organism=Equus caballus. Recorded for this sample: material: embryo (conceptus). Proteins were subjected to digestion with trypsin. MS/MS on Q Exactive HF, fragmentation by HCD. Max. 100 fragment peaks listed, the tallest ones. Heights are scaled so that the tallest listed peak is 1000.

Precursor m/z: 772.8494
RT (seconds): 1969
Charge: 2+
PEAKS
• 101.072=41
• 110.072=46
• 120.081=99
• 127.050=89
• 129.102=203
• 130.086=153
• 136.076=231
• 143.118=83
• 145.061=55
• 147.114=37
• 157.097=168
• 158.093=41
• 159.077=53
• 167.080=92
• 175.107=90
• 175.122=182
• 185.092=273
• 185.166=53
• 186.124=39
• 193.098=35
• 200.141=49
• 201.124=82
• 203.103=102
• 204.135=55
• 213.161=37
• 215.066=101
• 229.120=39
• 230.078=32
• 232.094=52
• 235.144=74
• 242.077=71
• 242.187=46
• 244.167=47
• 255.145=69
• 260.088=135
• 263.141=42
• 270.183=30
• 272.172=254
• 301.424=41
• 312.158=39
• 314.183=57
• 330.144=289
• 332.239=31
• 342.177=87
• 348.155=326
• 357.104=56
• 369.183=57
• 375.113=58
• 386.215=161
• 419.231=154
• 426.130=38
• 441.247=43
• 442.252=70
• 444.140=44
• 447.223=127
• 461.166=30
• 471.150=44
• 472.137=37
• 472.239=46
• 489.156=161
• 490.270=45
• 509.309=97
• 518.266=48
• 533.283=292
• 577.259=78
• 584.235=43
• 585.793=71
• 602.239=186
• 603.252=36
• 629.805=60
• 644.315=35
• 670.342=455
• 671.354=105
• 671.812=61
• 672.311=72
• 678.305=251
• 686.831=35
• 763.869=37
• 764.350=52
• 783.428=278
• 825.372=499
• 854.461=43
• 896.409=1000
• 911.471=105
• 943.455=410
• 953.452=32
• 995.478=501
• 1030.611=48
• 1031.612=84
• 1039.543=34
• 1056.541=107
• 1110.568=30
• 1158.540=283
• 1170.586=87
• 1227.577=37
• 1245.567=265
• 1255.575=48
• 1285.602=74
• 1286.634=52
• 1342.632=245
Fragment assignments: 175.122 is y1+ +R | 272.172 is y2+ +P | 386.215 is y3+ +N | 533.283 is y4+ +F | 670.342 is y5+ +H | 783.428 is y6+ +L | 943.455 is y7+ +C[+57.0215] | 472.239 is y7++ | 1056.541 is y8+ +L | 1170.586 is y9+ +N | 585.793 is y9++ | 1285.602 is y10+ +D | 686.831 is y11++ +S | 260.088 is b2+ +D[+57.0215]S | 375.113 is b3+ +D | 489.156 is b4+ +N | 602.239 is b5+ +L | 158.093 is y1-NH3+ | 255.145 is y2-NH3+ | 369.183 is y3-NH3+ | 678.305 is y11-NH3++ | 242.077 is b2-H2O+ | 357.104 is b3-H2O+ | 471.150 is b4-H2O+ | 472.137 is b4-NH3+ | 584.235 is b5-H2O+ | 145.061 is a1+ | 232.094 is a2+ | 461.166 is a4+ | 110.072 is immonium H | 120.081 is immonium F
Top hit: D[+57.0215]SDNLC[+57.0215]LHFNPR
ID confidence: low, 55%
Lower-ranked matches: [+57.0215]-DSDNLC[+57.0215]LHFNPR (very low, 30%)
These differ only in where the modification sits.
Neutral mass: 1543.684 Da